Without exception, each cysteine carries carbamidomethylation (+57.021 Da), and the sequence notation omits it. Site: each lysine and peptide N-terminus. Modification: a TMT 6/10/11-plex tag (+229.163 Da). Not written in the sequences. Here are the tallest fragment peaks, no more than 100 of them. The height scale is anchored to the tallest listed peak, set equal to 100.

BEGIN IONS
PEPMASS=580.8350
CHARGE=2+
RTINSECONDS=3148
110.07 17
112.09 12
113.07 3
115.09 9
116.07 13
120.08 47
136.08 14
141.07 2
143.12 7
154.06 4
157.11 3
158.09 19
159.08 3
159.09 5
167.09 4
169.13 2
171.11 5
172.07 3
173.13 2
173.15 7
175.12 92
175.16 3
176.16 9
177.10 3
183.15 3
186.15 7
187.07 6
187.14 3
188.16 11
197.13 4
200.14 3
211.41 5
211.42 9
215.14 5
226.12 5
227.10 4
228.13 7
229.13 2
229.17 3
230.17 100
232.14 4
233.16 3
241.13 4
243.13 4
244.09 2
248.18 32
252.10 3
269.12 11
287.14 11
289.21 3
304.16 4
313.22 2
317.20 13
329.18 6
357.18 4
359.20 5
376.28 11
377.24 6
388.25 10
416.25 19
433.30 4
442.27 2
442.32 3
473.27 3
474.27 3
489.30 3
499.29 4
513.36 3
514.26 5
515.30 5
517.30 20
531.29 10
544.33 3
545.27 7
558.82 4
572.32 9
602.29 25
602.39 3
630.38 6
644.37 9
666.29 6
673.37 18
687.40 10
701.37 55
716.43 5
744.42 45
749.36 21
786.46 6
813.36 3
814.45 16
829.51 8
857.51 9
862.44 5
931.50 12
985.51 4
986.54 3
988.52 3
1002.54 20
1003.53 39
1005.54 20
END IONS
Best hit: WTIGGIER [secure]
Formula: C50[13C]4H86N13[15N]O14
Precursor error: +0.2 ppm
Matched intensity: 42%
Backbone bonds with an ion: 7 of 7
Residues whose order the peaks leave open: none
Ions assigned:
imm R-NH3 112.09
y1-H2O 157.11
y1-NH3 158.09
imm W 159.09
y1 175.12
int(IGG) 228.13
intact tag 230.17
y2-NH3 287.14
y2 304.16
int(TIGG) 329.18
int(GGIE) 357.18
a1 388.25
b1 416.25
y4 474.27
a2 489.30
b2-H2O 499.29
y5-NH3 514.26
b2 517.30
y5 531.29
parent-NH3++ 572.32
a3 602.39
b3 630.38
y6 644.37
b4 687.40
a5 716.43
b5 744.42
a6 829.51
b6 857.51
b7 986.54
Probable second peptide in the scan: SPTGEIIFGGETM[Oxidation]R, 3+, precursor 580.63. Ions: b3 515.30, y6 666.29, b5 701.37, y7 813.36, b6 814.45

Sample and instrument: Organism(s): Synechococcus elongatus PCC 7942 = FACHB-805. Proteomic analysis of a Synechococcus elongatus PCC 7942 strain engineered for inducible sucrose secretion, to see how sucrose export changes the proteome. Samples were TMT-labelled and pooled, so the single run holds several conditions mixed together. Conditions of this sample: strain: PCC 7942. The digesting enzyme was trypsin. Spectra were acquired on Q Exactive HF.